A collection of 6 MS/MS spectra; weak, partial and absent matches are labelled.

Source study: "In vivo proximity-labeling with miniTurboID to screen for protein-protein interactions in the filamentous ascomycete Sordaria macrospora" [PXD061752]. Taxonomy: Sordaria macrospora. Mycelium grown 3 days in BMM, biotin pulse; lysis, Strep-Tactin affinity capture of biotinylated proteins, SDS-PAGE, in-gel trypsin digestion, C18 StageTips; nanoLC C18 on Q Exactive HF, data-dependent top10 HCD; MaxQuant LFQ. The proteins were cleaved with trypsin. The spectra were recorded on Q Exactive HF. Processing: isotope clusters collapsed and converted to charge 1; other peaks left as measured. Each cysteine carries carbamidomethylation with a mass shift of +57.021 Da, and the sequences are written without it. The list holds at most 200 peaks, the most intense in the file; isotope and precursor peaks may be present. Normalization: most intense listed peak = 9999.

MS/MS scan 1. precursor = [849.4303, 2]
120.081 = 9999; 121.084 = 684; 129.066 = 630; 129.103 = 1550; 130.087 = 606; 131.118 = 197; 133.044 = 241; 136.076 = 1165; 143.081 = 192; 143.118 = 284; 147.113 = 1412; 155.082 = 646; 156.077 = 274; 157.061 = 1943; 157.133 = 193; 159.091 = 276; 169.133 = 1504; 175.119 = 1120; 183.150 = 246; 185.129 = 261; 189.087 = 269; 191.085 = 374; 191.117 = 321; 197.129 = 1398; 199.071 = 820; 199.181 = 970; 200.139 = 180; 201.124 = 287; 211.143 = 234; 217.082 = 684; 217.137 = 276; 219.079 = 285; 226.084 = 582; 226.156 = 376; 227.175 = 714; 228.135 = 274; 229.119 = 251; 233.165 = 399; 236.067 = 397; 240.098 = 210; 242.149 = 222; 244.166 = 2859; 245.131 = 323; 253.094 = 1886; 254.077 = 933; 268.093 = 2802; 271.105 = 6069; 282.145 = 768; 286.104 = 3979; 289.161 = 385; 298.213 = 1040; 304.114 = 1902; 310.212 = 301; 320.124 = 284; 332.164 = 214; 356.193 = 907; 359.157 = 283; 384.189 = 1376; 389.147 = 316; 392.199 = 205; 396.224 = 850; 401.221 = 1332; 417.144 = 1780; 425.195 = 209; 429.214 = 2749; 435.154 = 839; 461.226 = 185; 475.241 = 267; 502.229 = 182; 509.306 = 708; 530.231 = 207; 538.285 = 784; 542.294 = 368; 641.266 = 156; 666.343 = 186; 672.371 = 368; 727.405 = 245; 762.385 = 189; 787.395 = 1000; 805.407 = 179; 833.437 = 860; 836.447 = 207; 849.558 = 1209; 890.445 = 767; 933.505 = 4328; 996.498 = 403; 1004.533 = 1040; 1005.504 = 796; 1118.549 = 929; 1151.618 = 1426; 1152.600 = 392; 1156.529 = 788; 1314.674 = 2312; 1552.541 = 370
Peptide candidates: {"[+27.9949]-QNLPVIDQSSLWNR": "90%"}
Formula: C74H116N22O24
Theoretical neutral mass: 1696.8533 Da
Backbone bonds with an ion: 9 of 13
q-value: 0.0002
Neutral mass: 1696.846 Da
Peak annotations:
m/z 271.105: b2
m/z 1314.674: y11
m/z 157.061: b1
m/z 253.094: b2-H2O
m/z 384.189: b3
m/z 175.119: y1
m/z 254.077: b2-NH3
m/z 1118.549: y9
m/z 356.193: a3
m/z 1005.504: b9-H2O
m/z 890.445: y7
m/z 129.066: a1
m/z 289.161: y2
m/z 310.212: LPV internal
m/z 159.091: immonium W
m/z 475.241: y3
m/z 762.385: y6

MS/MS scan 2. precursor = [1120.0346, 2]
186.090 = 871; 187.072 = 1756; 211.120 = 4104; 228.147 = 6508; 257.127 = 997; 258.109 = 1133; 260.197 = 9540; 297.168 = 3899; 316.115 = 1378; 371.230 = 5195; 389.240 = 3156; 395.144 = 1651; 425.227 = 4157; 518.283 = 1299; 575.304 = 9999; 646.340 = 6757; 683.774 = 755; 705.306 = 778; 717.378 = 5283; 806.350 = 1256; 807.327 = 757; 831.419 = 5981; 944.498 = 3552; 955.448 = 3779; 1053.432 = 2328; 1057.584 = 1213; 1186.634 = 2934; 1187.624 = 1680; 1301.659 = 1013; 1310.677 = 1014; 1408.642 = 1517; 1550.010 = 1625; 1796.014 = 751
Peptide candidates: {"ARS[+79.9663]QSLTNDELLNAAGEELK": "98%"}
Formula: C89H152N27O38P
Theoretical neutral mass: 2238.0529 Da
Backbone bonds with an ion: 13 of 19
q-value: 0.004
Neutral mass: 2238.055 Da
Peak annotations:
m/z 575.304: y5
m/z 260.197: y2
m/z 646.340: y6
m/z 228.147: b2
m/z 831.419: y8
m/z 717.378: y7
m/z 371.230: y3-H2O
m/z 425.227: b4-H3PO4
m/z 211.120: b2-NH3
m/z 297.168: b3-H3PO4
m/z 955.448: b9-H3PO4
m/z 944.498: y9
m/z 389.240: y3
m/z 1186.634: y11
m/z 1053.432: b9
m/z 187.072: GE internal
m/z 395.144: b3
m/z 1408.642: b12
m/z 316.115: GEE internal
m/z 518.283: y4
m/z 806.350: b7-H2O
m/z 1057.584: y10
m/z 258.109: AGE internal
m/z 1310.677: b12-H3PO4
m/z 1301.659: y12
m/z 257.127: NAA internal
m/z 705.306: b6-H2O

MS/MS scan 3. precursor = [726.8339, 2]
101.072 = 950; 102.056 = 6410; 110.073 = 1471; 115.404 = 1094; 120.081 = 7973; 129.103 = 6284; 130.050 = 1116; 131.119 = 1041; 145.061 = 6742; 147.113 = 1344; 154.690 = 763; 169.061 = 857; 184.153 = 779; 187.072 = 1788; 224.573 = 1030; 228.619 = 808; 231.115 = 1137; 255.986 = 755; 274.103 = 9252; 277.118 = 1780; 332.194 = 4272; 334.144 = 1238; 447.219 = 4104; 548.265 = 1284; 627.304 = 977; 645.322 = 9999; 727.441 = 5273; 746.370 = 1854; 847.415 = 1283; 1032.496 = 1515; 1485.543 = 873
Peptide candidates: {"SGEFGQTTPTN[+0.9840]GQK": "98%"}
Formula: C60H93N17O25
Theoretical neutral mass: 1451.6529 Da
Backbone bonds with an ion: 10 of 13
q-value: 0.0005
Neutral mass: 1451.653 Da
Peak annotations:
m/z 645.322: y6
m/z 274.103: b3
m/z 120.081: immonium F
m/z 145.061: b2
m/z 102.056: immonium E
m/z 129.103: y1-H2O
m/z 332.194: y3
m/z 447.219: y4
m/z 746.370: y7
m/z 187.072: GE internal
m/z 277.118: EF internal
m/z 1032.496: y10
m/z 147.113: y1
m/z 548.265: y5
m/z 847.415: y8
m/z 627.304: y6-H2O
m/z 101.072: immonium Q
m/z 169.061: GE-H2O internal

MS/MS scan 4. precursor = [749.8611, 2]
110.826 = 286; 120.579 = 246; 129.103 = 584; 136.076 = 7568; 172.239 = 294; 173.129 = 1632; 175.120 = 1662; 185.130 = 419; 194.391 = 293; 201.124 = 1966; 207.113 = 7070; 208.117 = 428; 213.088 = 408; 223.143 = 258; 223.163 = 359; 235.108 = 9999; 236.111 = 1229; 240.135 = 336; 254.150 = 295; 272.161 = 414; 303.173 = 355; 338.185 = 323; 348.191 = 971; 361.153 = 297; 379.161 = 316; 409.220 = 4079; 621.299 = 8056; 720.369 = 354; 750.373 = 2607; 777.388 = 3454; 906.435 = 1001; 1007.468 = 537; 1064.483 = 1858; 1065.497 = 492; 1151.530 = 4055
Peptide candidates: {"YALSGTEGVPDAYR": "99%"}
Formula: C66H99N17O23
Theoretical neutral mass: 1497.7100 Da
Backbone bonds with an ion: 10 of 13
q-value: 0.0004
Neutral mass: 1497.708 Da
Peptide ends: one end was not made by the enzyme
Peak annotations:
m/z 235.108: b2
m/z 621.299: y5
m/z 136.076: immonium Y
m/z 207.113: a2
m/z 409.220: y3
m/z 1151.530: y11
m/z 777.388: y7
m/z 201.124: LS internal
m/z 175.120: y1
m/z 173.129: LS-CO internal
m/z 236.111: b2 13C
m/z 906.435: y8
m/z 348.191: b3
m/z 1007.468: y9
m/z 208.117: a2 13C
m/z 185.130: AL internal
m/z 272.161: ALS internal
m/z 213.088: PD internal
m/z 720.369: y6
m/z 338.185: y2
m/z 254.150: GVP internal

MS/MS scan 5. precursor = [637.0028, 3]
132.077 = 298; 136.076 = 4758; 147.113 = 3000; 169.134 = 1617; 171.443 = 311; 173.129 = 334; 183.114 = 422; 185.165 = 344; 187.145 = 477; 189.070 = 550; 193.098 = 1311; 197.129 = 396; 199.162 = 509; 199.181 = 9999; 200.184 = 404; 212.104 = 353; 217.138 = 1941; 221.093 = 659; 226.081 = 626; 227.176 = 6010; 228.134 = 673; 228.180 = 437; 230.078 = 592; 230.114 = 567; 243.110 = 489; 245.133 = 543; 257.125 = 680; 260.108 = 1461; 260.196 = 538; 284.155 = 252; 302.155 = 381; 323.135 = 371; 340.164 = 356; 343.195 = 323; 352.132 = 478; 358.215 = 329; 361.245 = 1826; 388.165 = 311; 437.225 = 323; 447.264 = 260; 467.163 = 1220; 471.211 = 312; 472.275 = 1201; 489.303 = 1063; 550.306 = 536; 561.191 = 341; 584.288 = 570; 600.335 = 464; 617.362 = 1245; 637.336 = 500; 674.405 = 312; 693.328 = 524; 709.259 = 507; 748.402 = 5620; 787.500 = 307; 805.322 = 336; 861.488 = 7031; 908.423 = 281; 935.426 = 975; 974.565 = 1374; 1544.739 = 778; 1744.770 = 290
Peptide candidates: {"ILMGYDNQIIMQQTLK": "99%"}
Formula: C84H141N21O25S2
Theoretical neutral mass: 1907.9849 Da
Backbone bonds with an ion: 11 of 15
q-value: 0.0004
Neutral mass: 1907.987 Da
Peptide ends: one end was not made by the enzyme
Peak annotations:
m/z 199.181: a2
m/z 861.488: y7
m/z 227.176: b2
m/z 748.402: y6
m/z 136.076: immonium Y
m/z 147.113: y1
m/z 217.138: LM-CO internal
m/z 361.245: y3
m/z 260.108: MQ internal
m/z 974.565: y8
m/z 193.098: GY-CO internal
m/z 617.362: y5
m/z 467.163: MGYD internal
m/z 472.275: y4-NH3
m/z 489.303: y4
m/z 935.426: b8
m/z 257.125: QQ internal
m/z 221.093: GY internal
m/z 230.078: DN internal
m/z 230.114: QT internal
m/z 189.070: MG internal
m/z 245.133: LM internal
m/z 260.196: y2
m/z 693.328: b6
m/z 243.110: NQ internal
m/z 352.132: MGY internal
m/z 600.335: y5-NH3
m/z 228.180: b2 13C
m/z 200.184: a2 13C
m/z 302.155: LMG internal
m/z 212.104: QT-H2O internal
m/z 358.215: b3
m/z 343.195: QTL internal
m/z 388.165: MQQ internal

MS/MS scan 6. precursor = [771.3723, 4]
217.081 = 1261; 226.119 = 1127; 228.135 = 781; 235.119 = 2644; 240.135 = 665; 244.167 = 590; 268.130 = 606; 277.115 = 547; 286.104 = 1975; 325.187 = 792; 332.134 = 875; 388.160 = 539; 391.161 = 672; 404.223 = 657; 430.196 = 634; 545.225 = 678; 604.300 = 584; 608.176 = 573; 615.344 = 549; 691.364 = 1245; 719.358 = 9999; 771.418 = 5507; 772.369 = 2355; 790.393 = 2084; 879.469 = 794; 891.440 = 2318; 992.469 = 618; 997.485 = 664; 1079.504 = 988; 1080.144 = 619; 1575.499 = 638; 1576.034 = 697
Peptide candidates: {"KEGDDKPQVFENIVSESTSTTAPTS[+27.9949]SATK": "10%", "KEGDDKPQVFENIVSESTSTTAPTSS[+27.9949]ATK": "10%", "KEGDDKPQVFENIVSESTSTTAPT[+27.9949]SSATK": "5%", "KEGDDKPQVFENIVSESTSTTAPTSSAT[+27.9949]K": "5%", "something else": "70%"}
Neutral mass: 3081.460 Da
Peak annotations under the best match:
m/z 719.358: y7
m/z 891.440: y9
m/z 790.393: y8
m/z 217.081: SE internal
m/z 226.119: PQ internal
m/z 1079.504: y11
m/z 325.187: PQV internal
m/z 228.135: QV internal
m/z 545.225: b5
m/z 391.161: FEN internal
m/z 240.135: b2-H2O
m/z 997.485: b9
m/z 430.196: b4
m/z 992.469: y10
m/z 604.300: y6-H2O